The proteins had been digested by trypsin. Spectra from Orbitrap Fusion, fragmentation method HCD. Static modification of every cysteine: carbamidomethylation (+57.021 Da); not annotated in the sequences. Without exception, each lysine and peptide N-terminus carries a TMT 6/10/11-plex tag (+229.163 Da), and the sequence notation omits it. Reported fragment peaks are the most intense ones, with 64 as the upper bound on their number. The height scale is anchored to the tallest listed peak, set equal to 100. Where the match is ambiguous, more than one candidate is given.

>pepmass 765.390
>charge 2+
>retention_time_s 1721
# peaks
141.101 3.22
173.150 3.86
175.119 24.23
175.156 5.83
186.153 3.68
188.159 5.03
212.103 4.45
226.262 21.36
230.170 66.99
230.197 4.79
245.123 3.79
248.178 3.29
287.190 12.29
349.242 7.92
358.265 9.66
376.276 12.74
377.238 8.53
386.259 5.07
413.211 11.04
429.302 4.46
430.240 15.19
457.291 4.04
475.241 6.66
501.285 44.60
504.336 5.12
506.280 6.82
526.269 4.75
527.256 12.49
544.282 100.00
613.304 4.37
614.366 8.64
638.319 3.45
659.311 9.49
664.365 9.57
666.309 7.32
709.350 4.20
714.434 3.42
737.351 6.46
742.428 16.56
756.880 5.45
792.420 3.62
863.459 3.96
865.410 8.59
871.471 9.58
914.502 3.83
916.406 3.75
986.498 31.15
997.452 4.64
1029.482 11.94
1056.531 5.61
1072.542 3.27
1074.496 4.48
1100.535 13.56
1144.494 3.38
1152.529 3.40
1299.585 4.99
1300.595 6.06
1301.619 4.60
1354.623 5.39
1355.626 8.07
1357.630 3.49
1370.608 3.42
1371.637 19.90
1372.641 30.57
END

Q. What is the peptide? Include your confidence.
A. GVDLQEN(deam)NPASR, probability 0.99

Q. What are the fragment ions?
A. {"y5+": 544.282, "whole tag": 230.170, "b3+": 501.285, "b7+": 986.498, "y1+": 175.119, "b5+": 742.428, "y4+": 430.240, "b8+": 1100.535, "y5-NH3+": 527.256, "b1+": 287.190, "y9+": 1029.482, "y4-NH3+": 413.211, "a2+": 358.265, "b6+": 871.471, "y6+": 659.311, "b4+": 614.366, "precursor-NH3++": 756.880, "b2+": 386.259, "y5-H2O+": 526.269, "int(NP)": 212.103, "y2-NH3+": 245.123, "y8+": 916.406, "a5+": 714.434, "a8+": 1072.542}

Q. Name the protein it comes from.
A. Ras-related protein Rab-5C (RAB5C, P51148), residues 199 to 210.

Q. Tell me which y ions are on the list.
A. y1, y4, y5, y6, y8 and y9.